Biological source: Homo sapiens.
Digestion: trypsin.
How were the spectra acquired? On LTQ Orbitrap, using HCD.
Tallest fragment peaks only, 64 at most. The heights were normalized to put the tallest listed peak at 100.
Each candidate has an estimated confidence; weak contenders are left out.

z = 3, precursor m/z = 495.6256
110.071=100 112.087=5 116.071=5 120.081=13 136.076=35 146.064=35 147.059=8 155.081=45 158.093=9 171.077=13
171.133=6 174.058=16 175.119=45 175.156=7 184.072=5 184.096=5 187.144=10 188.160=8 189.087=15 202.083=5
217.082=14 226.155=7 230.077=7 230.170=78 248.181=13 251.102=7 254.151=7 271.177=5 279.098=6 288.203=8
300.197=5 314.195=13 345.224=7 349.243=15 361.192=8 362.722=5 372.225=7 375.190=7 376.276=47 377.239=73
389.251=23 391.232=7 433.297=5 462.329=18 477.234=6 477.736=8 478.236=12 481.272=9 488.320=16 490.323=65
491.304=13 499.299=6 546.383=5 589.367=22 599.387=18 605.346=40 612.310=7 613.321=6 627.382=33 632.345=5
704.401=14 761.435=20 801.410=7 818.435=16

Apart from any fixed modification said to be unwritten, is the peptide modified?
Yes; a TMT 6/10/11-plex tag on the N-terminus and a TMT 6/10/11-plex tag on K9.

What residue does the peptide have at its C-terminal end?
Lysine, K.

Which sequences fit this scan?
  (tmt)-FIHPGVNDK(tmt) [secure, 99%]

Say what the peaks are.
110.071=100[imm. H] 112.087=5[none] 116.071=5[none] 120.081=13[imm. F] 136.076=35[none] 146.064=35[none] 147.059=8[none] 155.081=45[internal PG] 158.093=9[none] 171.077=13[none]
171.133=6[none] 174.058=16[none] 175.119=45[none] 175.156=7[none] 184.072=5[none] 184.096=5[none] 187.144=10[none] 188.160=8[none] 189.087=15[none] 202.083=5[internal ND-CO]
217.082=14[none] 226.155=7[none] 230.077=7[internal ND] 230.170=78[intact tag] 248.181=13[none] 251.102=7[none] 254.151=7[internal PGV] 271.177=5[none] 279.098=6[none] 288.203=8[none]
300.197=5[none] 314.195=13[b3++] 345.224=7[none] 349.243=15[a1] 361.192=8[none] 362.722=5[b4++] 372.225=7[none] 375.190=7[none] 376.276=47[y1] 377.239=73[b1]
389.251=23[none] 391.232=7[b5++] 433.297=5[none] 462.329=18[a2] 477.234=6[none] 477.736=8[none] 478.236=12[none] 481.272=9[none] 488.320=16[none] 490.323=65[b2]
491.304=13[y2] 499.299=6[none] 546.383=5[none] 589.367=22[none] 599.387=18[a3] 605.346=40[y3] 612.310=7[none] 613.321=6[none] 627.382=33[b3] 632.345=5[none]
704.401=14[none] 761.435=20[y5] 801.410=7[none] 818.435=16[none]

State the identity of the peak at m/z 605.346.
The ion y3 gives the peak at m/z 605.346; it corresponds to the last 3 residues (NDK), charge 1+.